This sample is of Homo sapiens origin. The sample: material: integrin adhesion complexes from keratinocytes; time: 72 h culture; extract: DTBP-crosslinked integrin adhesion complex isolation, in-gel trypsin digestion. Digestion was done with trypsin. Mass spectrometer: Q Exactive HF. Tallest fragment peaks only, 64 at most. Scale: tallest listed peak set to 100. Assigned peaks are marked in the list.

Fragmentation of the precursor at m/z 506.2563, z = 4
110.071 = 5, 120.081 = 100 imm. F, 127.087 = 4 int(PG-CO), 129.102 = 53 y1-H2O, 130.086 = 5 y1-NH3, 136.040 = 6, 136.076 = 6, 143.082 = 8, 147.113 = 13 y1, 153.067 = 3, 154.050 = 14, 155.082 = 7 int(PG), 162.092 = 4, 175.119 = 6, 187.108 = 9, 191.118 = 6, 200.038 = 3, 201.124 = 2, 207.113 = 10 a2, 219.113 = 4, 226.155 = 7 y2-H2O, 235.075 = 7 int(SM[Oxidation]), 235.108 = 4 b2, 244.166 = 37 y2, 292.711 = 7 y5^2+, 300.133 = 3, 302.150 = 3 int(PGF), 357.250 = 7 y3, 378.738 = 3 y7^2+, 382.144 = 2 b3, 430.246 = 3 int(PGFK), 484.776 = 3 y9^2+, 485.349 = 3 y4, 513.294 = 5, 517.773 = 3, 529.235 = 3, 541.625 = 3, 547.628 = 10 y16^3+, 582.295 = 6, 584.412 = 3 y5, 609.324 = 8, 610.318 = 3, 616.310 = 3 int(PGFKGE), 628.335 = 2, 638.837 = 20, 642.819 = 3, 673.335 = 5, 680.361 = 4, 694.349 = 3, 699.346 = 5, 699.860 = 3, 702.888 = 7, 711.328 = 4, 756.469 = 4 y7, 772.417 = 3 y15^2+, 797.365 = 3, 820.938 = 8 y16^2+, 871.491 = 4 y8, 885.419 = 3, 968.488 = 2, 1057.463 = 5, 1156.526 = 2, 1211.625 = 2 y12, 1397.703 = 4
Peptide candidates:
1) FSM[Oxidation]PGFKGEGPDGDVKLPK 99%
Precursor error: +1.6 ppm
Explained intensity: 63%
Backbone bonds with an ion: 12 of 18
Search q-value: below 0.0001
Species: Homo sapiens
Order taken from the database: F1-S2, G5-K7, G8-G10, G13-D14